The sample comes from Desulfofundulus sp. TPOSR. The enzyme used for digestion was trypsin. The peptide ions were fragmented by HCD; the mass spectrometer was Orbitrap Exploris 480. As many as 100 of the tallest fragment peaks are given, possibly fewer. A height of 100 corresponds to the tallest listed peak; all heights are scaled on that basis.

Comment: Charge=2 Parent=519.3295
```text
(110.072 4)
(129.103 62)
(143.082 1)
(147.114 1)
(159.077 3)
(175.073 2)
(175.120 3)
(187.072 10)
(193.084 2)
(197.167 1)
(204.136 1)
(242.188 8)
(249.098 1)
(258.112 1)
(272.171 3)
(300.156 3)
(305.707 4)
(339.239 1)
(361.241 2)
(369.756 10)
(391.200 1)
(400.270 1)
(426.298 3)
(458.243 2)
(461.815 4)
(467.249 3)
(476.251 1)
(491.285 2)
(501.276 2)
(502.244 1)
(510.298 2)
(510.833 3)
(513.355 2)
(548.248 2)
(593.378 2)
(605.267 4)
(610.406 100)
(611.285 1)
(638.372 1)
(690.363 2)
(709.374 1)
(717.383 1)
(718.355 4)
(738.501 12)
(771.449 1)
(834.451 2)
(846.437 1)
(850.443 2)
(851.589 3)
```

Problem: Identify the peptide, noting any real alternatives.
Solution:
- DALKPIKPR (0.99)

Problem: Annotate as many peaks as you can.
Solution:
- 610.41: y5
- 738.50: y6
- 369.76: y6++
- 187.07: b2
- 242.19: internal-LK
- 305.71: y5++
- 461.82: y8++
- 159.08: a2
- 300.16: b3
- 272.17: y2
- 851.59: y7
- 175.12: y1
- 426.30: y7++
- 513.36: y4
- 593.38: y5-NH3
- 361.24: y6-NH3++
- 400.27: y3
- 339.24: internal-LKP

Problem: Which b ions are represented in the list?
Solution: b2 and b3.

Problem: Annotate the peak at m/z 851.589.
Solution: m/z 851.589 is y7: the last 7 residues (LKPIKPR), charge 1+.

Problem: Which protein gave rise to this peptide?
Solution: Transcriptional regulator, GntR family (SAMN02745219_01077, A0A1M6E072, Desulfofundulus thermosubterraneus), residues 3 to 11.

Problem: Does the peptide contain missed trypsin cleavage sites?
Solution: Count: 0.